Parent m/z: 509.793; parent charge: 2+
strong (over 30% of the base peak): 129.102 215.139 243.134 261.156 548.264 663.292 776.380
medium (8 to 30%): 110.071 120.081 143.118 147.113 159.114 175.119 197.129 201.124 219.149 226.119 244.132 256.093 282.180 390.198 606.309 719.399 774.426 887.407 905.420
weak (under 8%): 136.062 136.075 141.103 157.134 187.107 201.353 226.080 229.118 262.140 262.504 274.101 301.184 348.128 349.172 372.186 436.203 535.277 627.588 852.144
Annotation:
147.113 → y(1) +K
262.140 → y(2) +D
349.172 → y(3) +S
436.203 → y(4) +S
535.277 → y(5) +V
606.309 → y(6) +A
719.399 → y(7) +L
187.107 → b(2) +VS
129.102 → y(1)-H2O
244.132 → y(2)-H2O
282.180 → b(3)-H2O
159.114 → a(2)
Potential peptides:
1. VSLLAVSSDK, 99%
PTMs: none
Formula: C44H79N11O16
Bonds covered: 8 of 9
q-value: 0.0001
Protein match: Extra-cytoplasmic solute receptor (bug, Q1LCR2)
Position in protein: 226-235
Organism: Cupriavidus metallidurans
Residues whose order the peaks leave open: V1-S2

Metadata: organism=Cupriavidus metallidurans CH34. Sample details: medium: Tris-buffered mineral salt medium with sodium gluconate. Enzyme used for proteolysis: trypsin. Acquisition: HCD on Orbitrap Exploris 480.